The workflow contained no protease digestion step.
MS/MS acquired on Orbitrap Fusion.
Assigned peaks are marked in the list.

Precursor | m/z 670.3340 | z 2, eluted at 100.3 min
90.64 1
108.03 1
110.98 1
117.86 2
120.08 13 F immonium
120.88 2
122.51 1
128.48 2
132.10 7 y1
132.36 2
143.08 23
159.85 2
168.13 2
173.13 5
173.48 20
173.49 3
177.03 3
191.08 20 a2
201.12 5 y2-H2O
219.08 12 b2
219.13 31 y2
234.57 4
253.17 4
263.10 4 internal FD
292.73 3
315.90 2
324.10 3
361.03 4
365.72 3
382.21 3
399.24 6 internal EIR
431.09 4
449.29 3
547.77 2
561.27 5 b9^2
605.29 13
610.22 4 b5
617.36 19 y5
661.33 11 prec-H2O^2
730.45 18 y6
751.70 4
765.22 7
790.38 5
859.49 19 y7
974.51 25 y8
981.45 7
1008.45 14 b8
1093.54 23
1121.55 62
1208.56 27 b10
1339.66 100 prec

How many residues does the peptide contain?
11 amino acid residues.

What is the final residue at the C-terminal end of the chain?
L/I, that is, leucine or isoleucine.

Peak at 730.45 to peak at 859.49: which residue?
Spacing 129.04 -> glutamate (E), residue mass 129.04.

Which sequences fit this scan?
SMFDEIREISL
Chance of being right: 0.99
Close rivals: none

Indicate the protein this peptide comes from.
5-hydroxytryptamine receptor 3B (HTR3B, O95264), residues 98 to 108.

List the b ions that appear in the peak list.
b2, b5, b8, b9 and b10.

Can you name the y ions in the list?
y1, y2, y5, y6, y7 and y8.